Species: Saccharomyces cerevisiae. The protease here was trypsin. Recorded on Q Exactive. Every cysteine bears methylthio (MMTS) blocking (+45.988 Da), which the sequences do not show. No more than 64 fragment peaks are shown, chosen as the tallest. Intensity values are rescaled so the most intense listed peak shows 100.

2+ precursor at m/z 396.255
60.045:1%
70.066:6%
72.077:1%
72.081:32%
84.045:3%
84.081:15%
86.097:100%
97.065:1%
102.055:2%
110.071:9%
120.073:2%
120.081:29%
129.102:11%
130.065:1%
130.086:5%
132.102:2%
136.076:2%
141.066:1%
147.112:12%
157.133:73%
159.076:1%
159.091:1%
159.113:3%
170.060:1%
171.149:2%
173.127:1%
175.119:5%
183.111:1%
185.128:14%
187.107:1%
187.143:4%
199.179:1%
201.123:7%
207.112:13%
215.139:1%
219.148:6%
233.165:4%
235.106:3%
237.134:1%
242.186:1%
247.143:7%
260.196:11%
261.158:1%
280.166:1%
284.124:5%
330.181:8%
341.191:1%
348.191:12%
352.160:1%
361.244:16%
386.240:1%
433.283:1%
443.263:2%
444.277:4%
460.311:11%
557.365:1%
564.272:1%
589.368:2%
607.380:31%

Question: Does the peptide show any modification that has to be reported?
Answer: No, nothing to report.

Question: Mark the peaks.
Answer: 147.112 = y1, 260.196 = y2, 361.244 = y3, 460.311 = y4, 607.380 = y5, 185.128 = b2, 129.102 = y1-H2O, 130.086 = y1-NH3, 242.186 = y2-H2O, 589.368 = y5-H2O, 157.133 = a2, 173.127 = int. VT-CO, 183.111 = int. VT-H2O, 187.143 = int. TL-CO, 201.123 = int. VT, 215.139 = int. TL, 219.148 = int. FV-CO, 233.165 = int. LF-CO, 247.143 = int. FV, 261.158 = int. LF, 330.181 = int. FVT-H2O, 348.191 = int. FVT, 72.081 = imm V, 84.081 = imm K-NH3, 86.097 = imm L/I, 120.081 = imm F

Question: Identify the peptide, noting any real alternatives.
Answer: ALFVTLK (confidence 0.99)